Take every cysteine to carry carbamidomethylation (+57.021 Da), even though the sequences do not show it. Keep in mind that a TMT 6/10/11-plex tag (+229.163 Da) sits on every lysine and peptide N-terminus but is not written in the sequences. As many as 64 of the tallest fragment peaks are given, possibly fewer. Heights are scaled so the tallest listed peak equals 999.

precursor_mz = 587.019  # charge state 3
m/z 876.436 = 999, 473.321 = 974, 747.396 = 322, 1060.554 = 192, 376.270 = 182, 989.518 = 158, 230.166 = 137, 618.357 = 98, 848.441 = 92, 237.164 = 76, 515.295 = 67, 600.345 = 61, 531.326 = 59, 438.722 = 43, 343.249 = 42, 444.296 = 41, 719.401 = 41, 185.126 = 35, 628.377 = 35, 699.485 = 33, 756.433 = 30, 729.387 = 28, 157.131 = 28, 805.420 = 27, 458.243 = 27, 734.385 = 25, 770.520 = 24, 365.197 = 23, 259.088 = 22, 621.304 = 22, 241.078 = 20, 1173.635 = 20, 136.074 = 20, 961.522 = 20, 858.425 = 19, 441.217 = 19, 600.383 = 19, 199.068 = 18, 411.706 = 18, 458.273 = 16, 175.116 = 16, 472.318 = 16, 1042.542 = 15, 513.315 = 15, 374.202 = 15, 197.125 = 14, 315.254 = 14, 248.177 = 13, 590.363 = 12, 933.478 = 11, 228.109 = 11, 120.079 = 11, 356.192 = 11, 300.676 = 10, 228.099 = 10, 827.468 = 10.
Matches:
#1 LTSSEEIALLPK (confidence 0.99)
Modifications: only the fixed ones | Molecular formula: C74[13C]8H141N15[15N]2O24 | Explained intensity: 87% | Bond coverage: 11 of 11 | Stretches of unproven order: none
Annotation:
b6	876.436
y2	473.321
b5	747.396
b8	1060.554
y1	376.270
b7	989.518
whole tag	230.166
b4	618.357
a6	848.441
y2²⁺	237.164
b4-H2O	600.345
b3	531.326
b1	343.249
b2	444.296
a5	719.401
int(IA)	185.126
y4	699.485
b5-H2O	729.387
int(IA-CO)	157.131
y5	770.520
int(EE)	259.088
int(EE-H2O)	241.078
b9	1173.635
a7	961.522
b6-H2O	858.425
b8-H2O	1042.542
b3-H2O	513.315
a1	315.254
a4	590.363

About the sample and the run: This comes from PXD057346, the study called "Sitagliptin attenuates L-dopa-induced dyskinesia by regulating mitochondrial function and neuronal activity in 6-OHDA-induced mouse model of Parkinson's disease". Biological source: Mus musculus. Sample conditions: run type: fraction series; material: striatum; mixed conditions: vehicle + L-dopa and sitagliptin + L-dopa; fraction: fraction 05. The digesting enzyme was trypsin. Precursors were fragmented using HCD; instrument: Orbitrap Exploris 240.